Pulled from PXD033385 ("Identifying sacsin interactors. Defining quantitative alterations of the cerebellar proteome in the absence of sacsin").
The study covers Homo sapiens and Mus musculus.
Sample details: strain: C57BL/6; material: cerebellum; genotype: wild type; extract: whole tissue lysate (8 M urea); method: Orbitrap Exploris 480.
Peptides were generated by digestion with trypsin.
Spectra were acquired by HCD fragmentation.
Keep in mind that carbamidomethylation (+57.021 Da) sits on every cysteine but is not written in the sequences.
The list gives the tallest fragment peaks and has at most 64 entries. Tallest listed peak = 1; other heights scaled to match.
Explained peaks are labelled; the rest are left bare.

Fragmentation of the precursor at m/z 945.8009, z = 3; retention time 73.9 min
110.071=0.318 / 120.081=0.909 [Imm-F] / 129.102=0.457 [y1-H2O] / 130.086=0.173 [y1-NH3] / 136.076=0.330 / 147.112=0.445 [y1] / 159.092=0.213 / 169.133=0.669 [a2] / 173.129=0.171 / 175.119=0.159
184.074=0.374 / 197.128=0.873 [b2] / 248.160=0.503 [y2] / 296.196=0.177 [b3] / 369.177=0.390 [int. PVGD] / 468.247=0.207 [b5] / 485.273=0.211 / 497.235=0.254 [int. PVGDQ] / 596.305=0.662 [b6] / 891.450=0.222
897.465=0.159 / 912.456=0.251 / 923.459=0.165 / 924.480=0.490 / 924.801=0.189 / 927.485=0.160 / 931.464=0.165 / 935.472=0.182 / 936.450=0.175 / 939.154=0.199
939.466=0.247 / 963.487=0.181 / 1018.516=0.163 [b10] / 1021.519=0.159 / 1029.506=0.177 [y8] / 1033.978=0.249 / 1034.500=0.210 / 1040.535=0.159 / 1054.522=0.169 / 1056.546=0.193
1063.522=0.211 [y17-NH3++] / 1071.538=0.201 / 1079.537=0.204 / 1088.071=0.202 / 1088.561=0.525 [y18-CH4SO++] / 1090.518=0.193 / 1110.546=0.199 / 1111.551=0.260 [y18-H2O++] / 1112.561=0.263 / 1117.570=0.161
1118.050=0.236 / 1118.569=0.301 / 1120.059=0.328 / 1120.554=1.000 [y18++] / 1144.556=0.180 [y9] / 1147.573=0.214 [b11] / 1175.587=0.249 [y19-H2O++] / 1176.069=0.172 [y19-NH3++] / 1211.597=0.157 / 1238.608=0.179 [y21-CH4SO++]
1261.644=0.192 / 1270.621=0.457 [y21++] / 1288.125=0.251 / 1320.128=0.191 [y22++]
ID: VPVGDQPPDIEFQIRDM[+15.9949]LM[+15.9949]QFVTK (0.90)
Modified residues: oxidation on M17 and oxidation on M19
Theoretical neutral mass: 2834.3983 Da
Share of listed intensity explained: 53%
Cleavages seen: 10 of 23